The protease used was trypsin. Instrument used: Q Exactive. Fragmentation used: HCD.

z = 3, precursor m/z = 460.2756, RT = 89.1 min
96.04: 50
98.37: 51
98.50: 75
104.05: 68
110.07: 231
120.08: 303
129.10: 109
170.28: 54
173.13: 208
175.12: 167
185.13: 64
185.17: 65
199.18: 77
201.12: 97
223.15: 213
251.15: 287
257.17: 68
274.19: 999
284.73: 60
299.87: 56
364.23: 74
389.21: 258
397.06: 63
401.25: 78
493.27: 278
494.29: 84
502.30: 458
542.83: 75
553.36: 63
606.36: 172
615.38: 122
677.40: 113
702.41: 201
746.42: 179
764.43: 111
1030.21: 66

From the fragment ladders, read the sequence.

Neutral mass 1377.805 Da (precursor m/z 460.2756, 3+).

y ions: C-terminus first, starting mass water plus a proton (19.018):
y1 175.12: +156.10 = R
y2 274.19: +99.07 = V
y3 389.21: +115.02 = D
y4 502.30: +113.09 = L/I
y5 615.38: +113.08 = L/I
y6 702.41: +87.03 = S
Last y -> MH+ (whole peptide): 676.40 = a gap, not read here

b ions, from the N-terminus, starting at a proton (1.007):
b2 251.15: +250.14 = possibly H + L/I
b3 364.23: +113.08 = L/I
b4 493.27: +129.04 = E
b5 606.36: +113.09 = L/I
b6 677.40: +71.04 = A
b7 764.43: +87.03 = S

That gives <250.14>LELASLLDVR; these steps do not settle the rest. L stands for leucine or isoleucine, which have the same mass.

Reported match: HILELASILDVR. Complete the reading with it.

250.14: HI, 250.143 by calculation
The peptide's calculated mass is 1377.798 Da.

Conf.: 0.99
Matched peaks: [(274.19, "y2"), (502.30, "y4"), (251.15, "b2"), (493.27, "b4"), (389.21, "y3"), (110.07, "Imm-H"), (223.15, "a2"), (173.13, "int. SI-CO"), (702.41, "y6"), (746.42, "b7-H2O"), (606.36, "b5"), (175.12, "y1"), (615.38, "y5"), (677.40, "b6"), (764.43, "b7"), (201.12, "int. SI"), (364.23, "b3"), (257.17, "y2-NH3"), (185.13, "int. LA")]